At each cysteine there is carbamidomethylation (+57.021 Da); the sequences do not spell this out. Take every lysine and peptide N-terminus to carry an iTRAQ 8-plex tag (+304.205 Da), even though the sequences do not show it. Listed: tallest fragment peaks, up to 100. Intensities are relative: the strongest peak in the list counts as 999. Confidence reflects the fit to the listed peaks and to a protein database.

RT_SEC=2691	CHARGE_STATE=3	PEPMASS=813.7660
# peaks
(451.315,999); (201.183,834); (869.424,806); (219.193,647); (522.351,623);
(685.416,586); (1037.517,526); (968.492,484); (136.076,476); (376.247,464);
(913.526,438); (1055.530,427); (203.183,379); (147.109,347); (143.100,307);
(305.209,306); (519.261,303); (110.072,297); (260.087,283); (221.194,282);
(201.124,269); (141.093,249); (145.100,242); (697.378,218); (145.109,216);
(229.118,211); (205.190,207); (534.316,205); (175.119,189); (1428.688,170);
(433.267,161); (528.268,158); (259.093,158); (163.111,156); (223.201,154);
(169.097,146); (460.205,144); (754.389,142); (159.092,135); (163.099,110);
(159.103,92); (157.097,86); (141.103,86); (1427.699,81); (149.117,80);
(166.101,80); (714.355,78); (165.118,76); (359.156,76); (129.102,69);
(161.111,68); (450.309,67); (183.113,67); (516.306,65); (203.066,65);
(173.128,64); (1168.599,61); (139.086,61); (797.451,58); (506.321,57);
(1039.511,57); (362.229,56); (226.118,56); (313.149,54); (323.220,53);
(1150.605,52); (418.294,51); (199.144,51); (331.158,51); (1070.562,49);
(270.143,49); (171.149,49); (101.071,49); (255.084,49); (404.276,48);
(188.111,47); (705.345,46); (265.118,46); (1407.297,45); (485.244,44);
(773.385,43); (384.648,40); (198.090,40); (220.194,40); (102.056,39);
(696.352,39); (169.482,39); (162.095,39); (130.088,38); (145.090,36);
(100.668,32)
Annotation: 102.06: Imm-E, 129.10: int GV-28, 136.08: Imm-Y, 157.10: int GV, 171.15: int VV-28, 199.14: int VV, 203.07: int SD, 229.12: int VE, 260.09: int SDG, 265.12: int TY, 305.21: whole tag, 359.16: int GDVS, 376.25: b1, 433.27: b2, 451.32: y1, 506.32: a3, 516.31: b3-18, 522.35: y2, 534.32: b3, 685.42: y3, 697.38: b4, 754.39: b5, 869.42: b6, 913.53: y5, 968.49: b7, 1037.52: b8-18, 1055.53: b8, 1150.61: b9-18, 1168.60: b9, 1427.70: b12
Match: AGTYGDVSLSDGVVEYAK [99%]
Modifications: only the fixed ones; Formula: C94[13C]14H171N25[15N]2O36; Monoisotopic mass: 2438.2790 Da; Error: -1.2 ppm; Share of listed intensity explained: 50%; Cleavages seen: 14 of 17; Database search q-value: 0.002; Precursor neutral mass: 2438.276 Da; Order not shown by the fragments: S10-G12, V14-E15

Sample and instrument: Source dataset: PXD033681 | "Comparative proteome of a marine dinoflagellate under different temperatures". Organism(s): Prorocentrum donghaiense. The peptides result from digestion with trypsin. Instrument: Q Exactive (fragmentation by HCD).